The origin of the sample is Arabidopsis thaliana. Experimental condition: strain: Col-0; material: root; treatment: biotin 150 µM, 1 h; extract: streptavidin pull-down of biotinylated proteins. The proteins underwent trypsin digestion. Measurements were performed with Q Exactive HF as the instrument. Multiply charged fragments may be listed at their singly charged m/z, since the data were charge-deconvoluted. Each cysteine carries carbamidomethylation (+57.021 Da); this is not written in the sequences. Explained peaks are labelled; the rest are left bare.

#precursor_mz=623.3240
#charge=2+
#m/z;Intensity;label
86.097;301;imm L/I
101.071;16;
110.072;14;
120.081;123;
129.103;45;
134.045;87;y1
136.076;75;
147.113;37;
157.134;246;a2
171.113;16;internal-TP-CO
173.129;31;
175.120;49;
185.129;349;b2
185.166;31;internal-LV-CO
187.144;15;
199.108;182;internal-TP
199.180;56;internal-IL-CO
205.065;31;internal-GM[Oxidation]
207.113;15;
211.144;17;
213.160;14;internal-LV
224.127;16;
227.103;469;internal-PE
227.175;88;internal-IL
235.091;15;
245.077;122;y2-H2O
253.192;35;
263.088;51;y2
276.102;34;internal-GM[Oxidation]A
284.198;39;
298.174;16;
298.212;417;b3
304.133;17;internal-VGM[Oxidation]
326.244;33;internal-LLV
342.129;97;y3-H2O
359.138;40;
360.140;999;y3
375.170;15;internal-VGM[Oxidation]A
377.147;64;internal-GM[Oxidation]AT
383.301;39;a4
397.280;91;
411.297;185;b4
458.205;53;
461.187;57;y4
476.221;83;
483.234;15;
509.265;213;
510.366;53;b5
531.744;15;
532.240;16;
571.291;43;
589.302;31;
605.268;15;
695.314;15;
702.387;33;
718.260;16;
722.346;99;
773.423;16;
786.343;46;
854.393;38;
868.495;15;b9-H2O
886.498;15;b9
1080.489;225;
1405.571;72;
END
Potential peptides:
1) AILLVGM[Oxidation]ATPED, 99%
Monoisotopic mass: 1244.6322 Da
Precursor error: +1.0 ppm
Explained intensity: 70%
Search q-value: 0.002
Neutral mass: 1244.633 Da
Specificity: one end was not made by the enzyme
Order taken from the database: A1-I2, G6-A8